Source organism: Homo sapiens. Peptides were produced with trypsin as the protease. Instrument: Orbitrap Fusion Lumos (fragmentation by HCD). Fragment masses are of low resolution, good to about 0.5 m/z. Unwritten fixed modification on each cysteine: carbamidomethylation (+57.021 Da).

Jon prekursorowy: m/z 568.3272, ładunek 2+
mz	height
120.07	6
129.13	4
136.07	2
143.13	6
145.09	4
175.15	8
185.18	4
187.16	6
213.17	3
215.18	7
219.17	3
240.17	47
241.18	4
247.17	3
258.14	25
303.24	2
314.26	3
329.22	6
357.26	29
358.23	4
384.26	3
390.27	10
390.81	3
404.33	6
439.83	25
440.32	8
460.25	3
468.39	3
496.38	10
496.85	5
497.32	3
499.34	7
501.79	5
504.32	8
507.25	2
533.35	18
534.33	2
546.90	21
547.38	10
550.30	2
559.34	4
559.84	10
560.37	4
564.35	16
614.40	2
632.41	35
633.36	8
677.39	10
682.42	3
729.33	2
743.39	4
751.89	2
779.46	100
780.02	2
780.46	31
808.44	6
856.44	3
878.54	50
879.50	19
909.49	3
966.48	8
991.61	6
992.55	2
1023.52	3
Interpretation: [Carbamyl]-TIVFVETKR
Confidence in the match: 90%
Calculated mass: 1134.6397 Da | Error: +0.1 ppm | Intensity explained: 66% | Cleavages seen: 8 of 8 | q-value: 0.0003 | Residues whose order the peaks leave open: none
Fragment ions:
imm. F: 120.07
b1: 145.09
y1: 175.15
b2-H2O: 240.17
b2: 258.14
y2: 303.24
a3: 329.22
b3: 357.26
b3 13C: 358.23
y6(2+): 390.27
y3: 404.33
y7(2+): 439.83
y8(2+): 496.38
b4: 504.32
y4: 533.35
y4 13C: 534.33
precursor-H2O(2+): 559.34
y5-H2O: 614.40
y5: 632.41
y5 13C: 633.36
y6: 779.46
y7: 878.54
y7 13C: 879.50
y8: 991.61
y8 13C: 992.55